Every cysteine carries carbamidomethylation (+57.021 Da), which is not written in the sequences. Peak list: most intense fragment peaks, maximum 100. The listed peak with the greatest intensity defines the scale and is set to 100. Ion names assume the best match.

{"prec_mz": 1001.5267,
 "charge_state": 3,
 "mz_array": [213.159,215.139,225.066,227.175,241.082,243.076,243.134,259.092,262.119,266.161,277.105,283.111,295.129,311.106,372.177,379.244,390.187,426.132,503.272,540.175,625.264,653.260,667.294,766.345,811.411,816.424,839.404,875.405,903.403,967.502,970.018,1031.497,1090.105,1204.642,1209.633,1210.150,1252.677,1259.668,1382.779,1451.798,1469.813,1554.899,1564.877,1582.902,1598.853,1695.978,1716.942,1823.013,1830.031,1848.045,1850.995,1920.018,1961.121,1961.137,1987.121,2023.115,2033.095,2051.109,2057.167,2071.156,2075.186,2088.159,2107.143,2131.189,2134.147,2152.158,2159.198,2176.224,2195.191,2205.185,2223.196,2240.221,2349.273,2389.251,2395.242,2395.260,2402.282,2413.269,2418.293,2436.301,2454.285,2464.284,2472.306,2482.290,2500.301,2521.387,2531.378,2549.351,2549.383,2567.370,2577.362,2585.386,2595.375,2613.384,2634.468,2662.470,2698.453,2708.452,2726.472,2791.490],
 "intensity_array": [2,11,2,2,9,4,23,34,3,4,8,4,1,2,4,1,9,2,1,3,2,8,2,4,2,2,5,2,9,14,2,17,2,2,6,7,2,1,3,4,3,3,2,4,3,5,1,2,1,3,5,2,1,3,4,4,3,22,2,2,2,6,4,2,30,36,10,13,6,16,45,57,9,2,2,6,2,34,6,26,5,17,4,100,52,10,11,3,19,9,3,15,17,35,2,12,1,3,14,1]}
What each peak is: 277.105 -> y2; 390.187 -> y3; 503.272 -> y4; 311.106 -> b2; 426.132 -> b3; 540.175 -> b4; 653.260 -> b5; 766.345 -> b6; 903.403 -> b7; 1031.497 -> b8; 1850.995 -> b16; 2051.109 -> b18; 2152.158 -> b19; 2223.196 -> b20; 2413.269 -> b21; 2500.301 -> b22; 2613.384 -> b23; 2726.472 -> b24; 259.092 -> y2-H2O; 372.177 -> y3-H2O; 839.404 -> b7-CH4SO; 967.502 -> b8-CH4SO; 1920.018 -> b17-H2O; 1987.121 -> b18-CH4SO; 2033.095 -> b18-H2O; 2088.159 -> b19-CH4SO; 2134.147 -> b19-H2O; 2159.198 -> b20-CH4SO; 2205.185 -> b20-H2O; 2349.273 -> b21-CH4SO; 2395.260 -> b21-H2O; 2436.301 -> b22-CH4SO; 2482.290 -> b22-H2O; 2549.383 -> b23-CH4SO; 2595.375 -> b23-H2O; 2662.470 -> b24-CH4SO; 2708.452 -> b24-H2O; 283.111 -> a2; 625.264 -> a5; 875.405 -> a7; 2023.115 -> a18; 2195.191 -> a20; 2472.306 -> a22; 2585.386 -> a23; 215.139 -> internal LT; 227.175 -> internal IL; 243.134 -> internal LE; 262.119 -> internal AW(+3.99); 266.161 -> internal HK; 379.244 -> internal LHK
What it could be:
- M(+15.99)YDNILHKPLSLRPGVSLTAW(+3.99)SILEE, 85%
Mods: oxidation on M1 and oxidation to kynurenine on W21 | Chemical formula: C135H216N34O41S | Backbone bonds with an ion: 15 of 25 | Organism: Homo sapiens | Precursor neutral mass: 3001.558 Da | Order not shown by the fragments: M1-Y2, P9-V16, S17-L18

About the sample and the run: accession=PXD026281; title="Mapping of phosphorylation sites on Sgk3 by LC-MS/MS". Biological source: Homo sapiens. Conditions of this sample: strain: HEK 293T cells (expression host); material: purified recombinant Sgk3 protein; extract: GluC digest. Digestion enzyme: Glu-C. Measurements were performed with Q Exactive as the instrument. Note that fragments of known charge are reported as if singly charged.